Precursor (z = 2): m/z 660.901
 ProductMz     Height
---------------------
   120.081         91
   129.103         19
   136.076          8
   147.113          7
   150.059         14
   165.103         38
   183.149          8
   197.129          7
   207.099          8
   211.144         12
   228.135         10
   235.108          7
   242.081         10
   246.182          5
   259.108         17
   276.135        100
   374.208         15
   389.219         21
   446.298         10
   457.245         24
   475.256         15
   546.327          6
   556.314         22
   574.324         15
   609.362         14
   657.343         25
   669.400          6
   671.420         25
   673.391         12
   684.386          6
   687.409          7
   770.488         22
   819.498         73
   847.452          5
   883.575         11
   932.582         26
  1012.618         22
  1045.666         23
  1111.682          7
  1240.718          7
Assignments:
- 147.113: y1 +K
- 246.182: y2 +V
- 446.298: y4 +TV
- 609.362: y5 +Y
- 819.498: y7 +PL
- 932.582: y8 +L
- 1045.666: y9 +I
- 276.135: b2 +FQ
- 389.219: b3 +I
- 129.103: y1-H2O
- 259.108: b2-NH3
- 183.149: int LP-CO
- 211.144: int LP
- 374.208: int PLY
- 475.256: int PLYT
- 574.324: int PLYTV
- 673.391: int PLYTVV
- 120.081: imm. F
- 136.076: imm. Y
Best hit: FQILPLYTVVK
Probability: 99%
Molecular formula: C66H105N13O15
Calculated mass: 1319.7853 Da
Bond coverage: 7 of 10
Protein match: Ribonuclease 3 (rnc, A0A0B7GZ00)

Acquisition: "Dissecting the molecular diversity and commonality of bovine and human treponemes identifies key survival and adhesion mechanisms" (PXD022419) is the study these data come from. Sample details: organism: Treponema phagedenis; material: cell pellet. Proteolytic enzyme: trypsin. Acquisition instrument: Q Exactive.